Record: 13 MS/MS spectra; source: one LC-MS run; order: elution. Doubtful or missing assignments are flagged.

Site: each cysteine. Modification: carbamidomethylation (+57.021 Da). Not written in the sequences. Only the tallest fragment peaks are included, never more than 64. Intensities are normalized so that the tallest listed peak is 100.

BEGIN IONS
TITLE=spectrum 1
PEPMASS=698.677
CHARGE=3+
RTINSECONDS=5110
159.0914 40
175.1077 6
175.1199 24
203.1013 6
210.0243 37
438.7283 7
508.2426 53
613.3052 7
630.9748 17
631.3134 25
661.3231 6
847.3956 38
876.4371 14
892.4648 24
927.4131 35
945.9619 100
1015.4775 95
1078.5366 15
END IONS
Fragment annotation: 159.0914 imm(W) | 175.1077 a2 | 175.1199 y1 | 203.1013 b2 | 508.2426 y10²⁺ | 630.9748 y17³⁺ | 631.3134 y17³⁺ M+1 | 661.3231 y6 | 847.3956 y8 | 892.4648 b8 | 945.9619 y17²⁺ | 1015.4775 y10 | 1078.5366 b9
Candidates, best first:
  TTPALRDHWPAGEAEAQSR with an M+1 precursor | 90%
Modified residues: none
Protein's organism: Pseudomonas putida

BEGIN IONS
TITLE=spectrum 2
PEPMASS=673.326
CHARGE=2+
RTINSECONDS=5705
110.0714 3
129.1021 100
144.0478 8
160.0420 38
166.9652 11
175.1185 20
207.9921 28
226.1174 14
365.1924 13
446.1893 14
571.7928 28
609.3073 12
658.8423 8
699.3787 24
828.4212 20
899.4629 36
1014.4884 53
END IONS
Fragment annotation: 175.1185 y1 | 446.1893 b4 | 571.7928 y9²⁺ | 699.3787 y5 | 828.4212 y6 | 899.4629 y7 | 1014.4884 y8
Candidates, best first:
  SDKDAEFTYIR with an M+1 precursor | 99%
Modified residues: none
Protein's organism: Pseudomonas putida

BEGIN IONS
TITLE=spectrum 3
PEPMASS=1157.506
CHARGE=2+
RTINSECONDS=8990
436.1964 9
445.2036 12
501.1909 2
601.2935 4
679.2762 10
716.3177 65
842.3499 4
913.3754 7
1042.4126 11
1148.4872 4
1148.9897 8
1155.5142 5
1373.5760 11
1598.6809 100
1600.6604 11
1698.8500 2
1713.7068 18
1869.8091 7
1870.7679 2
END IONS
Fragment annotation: 436.1964 y3 | 445.2036 b4 | 601.2935 b6 | 679.2762 y6 | 716.3177 b7 | 842.3499 y7 | 913.3754 y8 | 1042.4126 y9 | 1148.4872 precursor-H2O²⁺ | 1148.9897 precursor-NH3²⁺ | 1155.5142 y10 | 1373.5760 y12 | 1598.6809 y14 | 1713.7068 y15 | 1869.8091 y17
Candidates, best first:
  SKNN[Deamidated]GVDPQSMIEAYGADTCR | 90%
  SKN[Deamidated]NGVDPQSMIEAYGADTCR | 5%
Localization is not certain.
Modified residues: deamidation on N4
Protein's organism: Pseudomonas putida

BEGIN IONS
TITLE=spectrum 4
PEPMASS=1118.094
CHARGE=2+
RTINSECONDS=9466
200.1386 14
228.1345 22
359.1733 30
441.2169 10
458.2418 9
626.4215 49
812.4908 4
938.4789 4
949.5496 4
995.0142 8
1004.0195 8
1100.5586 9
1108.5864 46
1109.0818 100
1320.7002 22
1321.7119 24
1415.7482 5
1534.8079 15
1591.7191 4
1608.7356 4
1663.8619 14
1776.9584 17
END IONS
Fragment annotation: 200.1386 a2 | 228.1345 b2 | 359.1733 b3 | 441.2169 b4-NH3 | 458.2418 b4 | 626.4215 y6 | 812.4908 y8 | 949.5496 y9 | 995.0142 b18²⁺ | 1004.0195 y18²⁺ | 1108.5864 precursor-H2O²⁺ | 1109.0818 precursor-NH3²⁺ | 1320.7002 y12 | 1321.7119 y12 M+1 | 1534.8079 y14 | 1591.7191 b14-NH3 | 1608.7356 b14 | 1663.8619 y15 | 1776.9584 y16
Candidates, best first:
  QVMVLEN[Deamidated]VSFHHADGPLLVK with an M+1 precursor | 85%
  other | 15%
Modified residues: deamidation on N7
Protein's organism: Pseudomonas putida

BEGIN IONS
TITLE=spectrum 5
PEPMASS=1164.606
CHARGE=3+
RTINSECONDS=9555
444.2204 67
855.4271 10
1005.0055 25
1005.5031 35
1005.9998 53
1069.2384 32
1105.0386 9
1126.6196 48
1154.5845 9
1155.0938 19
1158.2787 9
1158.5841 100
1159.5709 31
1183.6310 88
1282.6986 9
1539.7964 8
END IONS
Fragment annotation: 444.2204 y4 | 1105.0386 b22²⁺ | 1126.6196 y11 | 1154.5845 b23²⁺ | 1155.0938 b23²⁺ M+1 | 1158.5841 precursor-NH3³⁺ | 1183.6310 y12 | 1282.6986 y13 | 1539.7964 y15
Candidates, best first:
  NGDFGDKTGVVLGHEGIGVVQEVGPGVTSLKPGDR with an M+1 precursor | 60%
  other | 40%

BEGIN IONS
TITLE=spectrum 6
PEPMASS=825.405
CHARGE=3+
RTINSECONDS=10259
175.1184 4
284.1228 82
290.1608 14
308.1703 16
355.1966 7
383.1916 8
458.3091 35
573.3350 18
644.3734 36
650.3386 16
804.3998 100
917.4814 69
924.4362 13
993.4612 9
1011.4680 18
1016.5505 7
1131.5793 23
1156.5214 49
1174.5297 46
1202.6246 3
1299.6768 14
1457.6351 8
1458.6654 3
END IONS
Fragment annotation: 175.1184 y1 | 284.1228 PAD internal | 383.1916 PADV internal | 458.3091 y4 | 573.3350 y5 | 644.3734 y6 | 650.3386 y12²⁺ | 804.3998 y7 | 917.4814 y8 | 924.4362 b9 | 993.4612 b10-H2O | 1011.4680 b10 | 1016.5505 y9 | 1131.5793 y10 | 1156.5214 b11-H2O | 1174.5297 b11 | 1202.6246 y11 | 1299.6768 y12 | 1457.6351 b14
Candidates, best first:
  GATVVTHEESYPADVLCADGLIR with an M+1 precursor | 99%
Modified residues: only the fixed ones
Protein's organism: Pseudomonas putida

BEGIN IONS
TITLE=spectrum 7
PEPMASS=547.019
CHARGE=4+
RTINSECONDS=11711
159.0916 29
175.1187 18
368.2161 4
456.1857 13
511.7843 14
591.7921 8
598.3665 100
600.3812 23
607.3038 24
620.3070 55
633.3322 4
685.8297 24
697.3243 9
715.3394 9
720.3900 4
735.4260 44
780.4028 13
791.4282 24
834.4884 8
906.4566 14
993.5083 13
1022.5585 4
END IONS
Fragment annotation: 159.0916 imm(W) | 175.1187 y1 | 368.2161 y6²⁺ | 456.1857 b4-NH3 | 511.7843 y9²⁺ | 591.7921 y10²⁺ | 598.3665 y5 | 620.3070 y11²⁺ | 685.8297 y12²⁺ | 697.3243 b6-H2O | 715.3394 b6 | 735.4260 y6 | 834.4884 y7 | 1022.5585 y9
Candidates, best first:
  QTGWLEVMGCGMVHPNVLR with an M+1 precursor | 99%
Modified residues: only the fixed ones
Protein's organism: Pseudomonas putida

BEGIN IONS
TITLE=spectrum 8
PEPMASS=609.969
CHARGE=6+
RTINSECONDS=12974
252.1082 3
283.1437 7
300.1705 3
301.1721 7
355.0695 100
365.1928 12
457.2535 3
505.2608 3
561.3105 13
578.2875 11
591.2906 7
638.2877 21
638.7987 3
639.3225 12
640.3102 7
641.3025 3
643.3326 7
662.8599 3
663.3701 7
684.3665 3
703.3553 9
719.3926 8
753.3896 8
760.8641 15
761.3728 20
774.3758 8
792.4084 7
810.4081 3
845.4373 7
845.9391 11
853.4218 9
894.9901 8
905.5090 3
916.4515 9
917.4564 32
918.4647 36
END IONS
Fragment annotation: 252.1082 b3 | 365.1928 b4 | 561.3105 b6 | 639.3225 y11²⁺ | 703.3553 y13²⁺ | 760.8641 y14²⁺ | 761.3728 y14²⁺ M+1 | 810.4081 y15²⁺ | 853.4218 b8
Candidates, best first:
  GHGIPVYELNSVSELEFYVDGADESDAHLHLIK with an M+1 precursor | 85%
  other | 15%
Modified residues: none
Protein's organism: Pseudomonas putida

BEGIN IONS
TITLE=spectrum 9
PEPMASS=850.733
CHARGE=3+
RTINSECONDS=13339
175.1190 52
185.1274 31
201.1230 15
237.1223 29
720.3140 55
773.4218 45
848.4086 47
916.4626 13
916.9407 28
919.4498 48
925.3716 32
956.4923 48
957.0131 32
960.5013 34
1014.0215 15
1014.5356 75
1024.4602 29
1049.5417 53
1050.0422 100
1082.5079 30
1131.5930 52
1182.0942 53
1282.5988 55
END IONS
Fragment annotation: 175.1190 y1 | 720.3140 y6 | 848.4086 y7 | 919.4498 y8 | 925.3716 b7 | 1024.4602 b8 | 1082.5079 y9 | 1282.5988 y11
Candidates, best first:
  RFPDYMDVLEEAYAKADEETR with an M+2 precursor | 45%
  RFPTYM[Oxidation]DVLEEAYAKADEETR | 45%
The fragments do not clearly separate these candidates.

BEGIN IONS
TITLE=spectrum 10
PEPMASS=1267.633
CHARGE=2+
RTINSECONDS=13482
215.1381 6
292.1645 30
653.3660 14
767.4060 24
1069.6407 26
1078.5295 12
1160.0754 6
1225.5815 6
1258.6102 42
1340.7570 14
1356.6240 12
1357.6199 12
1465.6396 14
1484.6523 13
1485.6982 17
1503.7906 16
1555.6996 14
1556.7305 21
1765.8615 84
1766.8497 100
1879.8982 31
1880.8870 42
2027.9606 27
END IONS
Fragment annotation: 215.1381 b2 | 653.3660 b5 | 767.4060 b6 | 1225.5815 y10 | 1356.6240 y11 | 1357.6199 y11 M+1 | 1555.6996 y13 | 1765.8615 y15 | 1766.8497 y15 M+1 | 1879.8982 y16 | 1880.8870 y16 M+1
Candidates, best first:
  TLYKFNPLAQMSSEEVWGYIR with an M+2 precursor | 80%
  TLYKFNPLAQ[Deamidated]MSSEEVWGYIR with an M+1 precursor | 5%
  TLYKFN[Deamidated]PLAQMSSEEVWGYIR with an M+1 precursor | 5%
Either deamidation, or the instrument picked a heavier isotope.
Protein's organism: Pseudomonas putida

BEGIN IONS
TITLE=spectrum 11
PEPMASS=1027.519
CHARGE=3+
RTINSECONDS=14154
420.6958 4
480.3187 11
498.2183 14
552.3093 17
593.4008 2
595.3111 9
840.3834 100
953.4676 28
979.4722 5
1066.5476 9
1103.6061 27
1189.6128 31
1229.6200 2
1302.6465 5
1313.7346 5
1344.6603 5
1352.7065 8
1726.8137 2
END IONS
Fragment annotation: 595.3111 y11²⁺ | 979.4722 y9 | 1189.6128 y11 | 1726.8137 b15
Candidates, best first:
  LTCTPGITHFLQVEEYPLGDFDDIVAK with an M+2 precursor | 55%
  LTCTPGITHFLQ[Deamidated]VEEYPLGDFDDIVAK with an M+1 precursor | 5%
  other | 40%
Either deamidation, or the instrument picked a heavier isotope.

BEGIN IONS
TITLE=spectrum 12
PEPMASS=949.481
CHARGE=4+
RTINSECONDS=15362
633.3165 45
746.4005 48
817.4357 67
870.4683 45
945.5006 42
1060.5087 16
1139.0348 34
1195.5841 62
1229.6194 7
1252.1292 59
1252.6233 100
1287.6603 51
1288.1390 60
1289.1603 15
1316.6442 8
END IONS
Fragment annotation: 633.3165 y5 | 746.4005 y6 | 817.4357 y7 | 870.4683 y8-H2O | 945.5006 y9 | 1060.5087 y10 | 1139.0348 b19²⁺ | 1195.5841 b20²⁺ | 1229.6194 b11 | 1252.1292 b21²⁺ | 1252.6233 b21²⁺ M+1 | 1287.6603 b22²⁺
Candidates, best first:
  LLSSDERDAIEFQMQELRDLLAGTDGAAIEQQTK with an M+3 precursor | 90%
Modified residues: none
Protein's organism: Pseudomonas putida

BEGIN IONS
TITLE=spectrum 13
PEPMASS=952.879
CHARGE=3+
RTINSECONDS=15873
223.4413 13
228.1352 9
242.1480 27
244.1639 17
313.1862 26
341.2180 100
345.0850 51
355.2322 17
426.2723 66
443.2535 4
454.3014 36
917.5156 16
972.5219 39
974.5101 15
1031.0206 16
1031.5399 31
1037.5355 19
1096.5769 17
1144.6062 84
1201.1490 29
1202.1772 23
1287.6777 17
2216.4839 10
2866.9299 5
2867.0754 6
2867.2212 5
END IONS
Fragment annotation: 228.1352 GAV internal | 242.1480 IGA internal | 341.2180 b3 | 355.2322 QII internal | 454.3014 b4 | 974.5101 y17²⁺ | 1144.6062 y21²⁺ | 1201.1490 y22²⁺
Candidates, best first:
  IVQIIGAVIDVEFPRDVVPSVYNALK with an M+2 precursor | 35%
  IVQIIGAVIDVEFPRDVVPNVYSALK with an M+2 precursor | 25%
  other | 40%
The fragments do not clearly separate these candidates.

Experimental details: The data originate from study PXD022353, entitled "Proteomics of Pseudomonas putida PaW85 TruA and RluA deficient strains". Sampled organism(s): Pseudomonas putida KT2440. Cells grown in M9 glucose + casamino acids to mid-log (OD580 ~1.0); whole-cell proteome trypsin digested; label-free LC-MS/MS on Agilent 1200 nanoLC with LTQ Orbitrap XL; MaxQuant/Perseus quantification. Sample details: strain: PaW85 (KT2440 isogenic); material: whole cells; genotype: wild type; medium: M9 glucose + casamino acids; time: mid-log phase. The proteins were cleaved with trypsin. Acquisition was done on LTQ Orbitrap XL.